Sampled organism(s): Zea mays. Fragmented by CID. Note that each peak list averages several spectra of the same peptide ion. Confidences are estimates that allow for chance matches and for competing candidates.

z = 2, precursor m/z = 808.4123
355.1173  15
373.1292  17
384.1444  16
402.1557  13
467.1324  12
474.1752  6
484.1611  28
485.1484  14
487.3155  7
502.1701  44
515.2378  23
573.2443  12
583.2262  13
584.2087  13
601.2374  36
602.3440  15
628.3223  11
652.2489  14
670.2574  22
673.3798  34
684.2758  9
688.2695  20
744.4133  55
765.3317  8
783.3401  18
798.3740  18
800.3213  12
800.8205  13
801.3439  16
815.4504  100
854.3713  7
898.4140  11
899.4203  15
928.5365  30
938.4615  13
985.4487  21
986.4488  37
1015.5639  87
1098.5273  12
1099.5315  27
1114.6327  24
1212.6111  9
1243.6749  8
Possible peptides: {"ENEEVSIAAADLVQK": "almost certain, 99%"}
Mods: none; Chemical formula: C68H114N18O27
Ions assigned:
y8 815.45
y10 1015.56
y7 744.41
b4 502.17
b5 601.24
y6 673.38
y9 928.54
b4-H2O 484.16
y11 1114.63
b6-H2O 670.26
b6 688.27
b7-H2O 783.34
b3 373.13
b7 801.34
y5 602.34
b3-H2O 355.12
b4-NH3 485.15
b5-H2O 583.23
b5-NH3 584.21
a5 573.24
y12 1243.67
b8-H2O 854.37
y4 487.32
a4 474.18